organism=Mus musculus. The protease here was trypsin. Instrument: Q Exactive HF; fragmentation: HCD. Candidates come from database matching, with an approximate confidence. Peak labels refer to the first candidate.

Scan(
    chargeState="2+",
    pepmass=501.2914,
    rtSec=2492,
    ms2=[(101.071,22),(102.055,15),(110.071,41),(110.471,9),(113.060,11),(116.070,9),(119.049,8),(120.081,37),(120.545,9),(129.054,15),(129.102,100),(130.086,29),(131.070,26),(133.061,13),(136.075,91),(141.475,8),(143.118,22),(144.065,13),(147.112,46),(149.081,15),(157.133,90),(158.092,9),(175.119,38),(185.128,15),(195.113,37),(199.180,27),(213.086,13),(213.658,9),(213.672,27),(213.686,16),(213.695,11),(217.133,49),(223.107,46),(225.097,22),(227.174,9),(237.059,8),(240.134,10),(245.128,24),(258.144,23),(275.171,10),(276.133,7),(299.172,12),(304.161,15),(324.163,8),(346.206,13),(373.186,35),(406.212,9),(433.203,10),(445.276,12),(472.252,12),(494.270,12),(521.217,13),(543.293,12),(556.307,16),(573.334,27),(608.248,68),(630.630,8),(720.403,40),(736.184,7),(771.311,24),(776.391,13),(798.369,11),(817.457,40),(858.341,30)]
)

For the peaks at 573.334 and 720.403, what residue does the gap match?
The spacing comes out at 147.069. That corresponds to phenylalanine (F), residue mass 147.068.

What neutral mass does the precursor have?
1000.568 Da. Working: subtract the proton mass 1.00728 from the m/z, then multiply by 2.

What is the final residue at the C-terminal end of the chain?
K, lysine.

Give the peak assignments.
  147.112 y1 +K
  275.171 y2 +Q
  346.206 y3 +A
  445.276 y4 +V
  573.334 y5 +Q
  720.403 y6 +F
  817.457 y7 +P
  185.128 b2 +AI
  129.102 y1-H2O
  130.086 y1-NH3
  258.144 y2-NH3
  556.307 y5-NH3
  157.133 a2
  299.172 internal QVA
  373.186 internal PFQ
  472.252 internal PFQV
  543.293 internal PFQVA
  101.071 imm Q
  120.081 imm F

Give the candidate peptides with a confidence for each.
AIPFQVAQK - near certain, 99%